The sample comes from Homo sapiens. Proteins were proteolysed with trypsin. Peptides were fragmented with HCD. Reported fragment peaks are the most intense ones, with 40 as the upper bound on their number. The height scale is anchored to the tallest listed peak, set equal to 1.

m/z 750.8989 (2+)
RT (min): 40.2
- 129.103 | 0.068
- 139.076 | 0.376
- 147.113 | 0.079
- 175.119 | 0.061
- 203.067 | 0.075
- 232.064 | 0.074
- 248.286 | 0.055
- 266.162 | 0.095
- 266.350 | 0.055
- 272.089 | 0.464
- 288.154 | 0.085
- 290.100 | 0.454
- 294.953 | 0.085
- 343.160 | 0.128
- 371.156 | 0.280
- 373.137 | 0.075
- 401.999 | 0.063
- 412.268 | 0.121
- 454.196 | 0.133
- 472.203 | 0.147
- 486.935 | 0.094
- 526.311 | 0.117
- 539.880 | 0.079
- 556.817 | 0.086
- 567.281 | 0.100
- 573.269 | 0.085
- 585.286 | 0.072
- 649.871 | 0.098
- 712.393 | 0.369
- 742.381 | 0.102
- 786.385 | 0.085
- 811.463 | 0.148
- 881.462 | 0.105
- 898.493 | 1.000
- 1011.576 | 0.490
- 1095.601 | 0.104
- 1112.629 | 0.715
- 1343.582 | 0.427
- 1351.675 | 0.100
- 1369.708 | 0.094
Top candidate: SDSVTISVWNHKK
Assignment confidence: very high
Molecular formula: C66H105N19O21 | Mass error: +6.7 ppm | Explained intensity: 70% | Bond coverage: 10 of 12 | Protein match: E3 ubiquitin-protein ligase SMURF2 (SMURF2, Q9HAU4) | Species: Homo sapiens | Stretches of unproven order: S1-D2, H11-K12
Fragment matches:
m/z 129.103: y1-H2O
m/z 147.113: y1
m/z 203.067: b2
m/z 266.162: int. HK
m/z 272.089: b3-H2O
m/z 290.100: b3
m/z 371.156: b4-H2O
m/z 412.268: y3
m/z 472.203: b5-H2O
m/z 526.311: y4
m/z 556.817: y9²⁺
m/z 585.286: b6-H2O
m/z 649.871: y11²⁺
m/z 712.393: y5
m/z 742.381: precursor-NH3²⁺
m/z 811.463: y6
m/z 881.462: y7-NH3
m/z 898.493: y7
m/z 1011.576: y8
m/z 1095.601: y9-NH3
m/z 1112.629: y9